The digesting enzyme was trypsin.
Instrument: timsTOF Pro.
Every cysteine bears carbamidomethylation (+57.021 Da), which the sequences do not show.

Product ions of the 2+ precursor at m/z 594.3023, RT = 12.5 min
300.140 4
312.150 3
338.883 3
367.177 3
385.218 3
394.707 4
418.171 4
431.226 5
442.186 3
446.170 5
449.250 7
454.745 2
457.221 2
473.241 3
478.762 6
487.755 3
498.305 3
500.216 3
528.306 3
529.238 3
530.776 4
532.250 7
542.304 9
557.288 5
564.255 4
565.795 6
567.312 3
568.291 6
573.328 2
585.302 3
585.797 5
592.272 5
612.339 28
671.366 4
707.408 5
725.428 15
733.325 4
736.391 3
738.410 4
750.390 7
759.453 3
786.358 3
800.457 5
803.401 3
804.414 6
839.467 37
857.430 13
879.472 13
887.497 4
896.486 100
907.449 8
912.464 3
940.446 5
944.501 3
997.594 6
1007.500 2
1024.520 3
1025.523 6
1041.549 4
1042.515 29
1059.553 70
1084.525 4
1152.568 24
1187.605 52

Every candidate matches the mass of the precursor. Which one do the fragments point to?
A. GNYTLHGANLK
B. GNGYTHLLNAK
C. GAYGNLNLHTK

Which one? C, GAYGNLNLHTK. Per candidate, the matched b and y ions number 1 for A, 1 for B and 10 for C.

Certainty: very high, 99%
Peak assignments: 385.218 -> y3, 446.170 -> b5-NH3, 498.305 -> y4, 557.288 -> y10-NH3++, 565.795 -> y10++, 585.302 -> precursor-H2O++, 585.797 -> precursor-NH3++, 612.339 -> y5, 707.408 -> y6-H2O, 725.428 -> y6, 786.358 -> b8-NH3, 803.401 -> b8, 839.467 -> y7, 879.472 -> y8-NH3, 896.486 -> y8, 912.464 -> a9, 940.446 -> b9, 1041.549 -> y9-H2O, 1042.515 -> y9-NH3, 1059.553 -> y9, 1187.605 -> precursor